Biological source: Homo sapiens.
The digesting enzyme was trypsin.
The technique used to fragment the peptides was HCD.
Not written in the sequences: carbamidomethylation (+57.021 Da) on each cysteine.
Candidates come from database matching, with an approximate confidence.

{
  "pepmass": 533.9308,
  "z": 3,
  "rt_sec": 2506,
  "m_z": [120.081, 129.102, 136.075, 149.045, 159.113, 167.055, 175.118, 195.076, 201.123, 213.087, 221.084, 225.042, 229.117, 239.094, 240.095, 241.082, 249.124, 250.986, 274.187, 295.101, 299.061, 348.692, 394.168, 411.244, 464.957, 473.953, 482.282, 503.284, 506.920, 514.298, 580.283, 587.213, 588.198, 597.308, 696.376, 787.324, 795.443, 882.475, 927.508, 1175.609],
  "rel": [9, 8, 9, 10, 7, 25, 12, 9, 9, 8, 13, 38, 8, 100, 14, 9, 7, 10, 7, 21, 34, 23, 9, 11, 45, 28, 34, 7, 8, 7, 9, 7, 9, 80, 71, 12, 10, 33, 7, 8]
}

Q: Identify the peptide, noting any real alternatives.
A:
1. QEEM[+15.9949]ALSVVDAHVR | 0.99

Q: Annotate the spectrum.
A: y_1 (175.12); y_2 (274.19); y_3 (411.24); y_4 (482.28); y_5 (597.31); y_6 (696.38); y_6(2+) (348.69); y_7 (795.44); y_8 (882.48); y_5-17 (580.28); b_2-18 (240.10); b_2-17 (241.08); b_5-18 (587.21); b_5-17 (588.20); b_7-18 (787.32); internal LS (201.12)

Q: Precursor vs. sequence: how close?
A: Since the calculated m/z is 533.9314, the error works out to -1.1 ppm.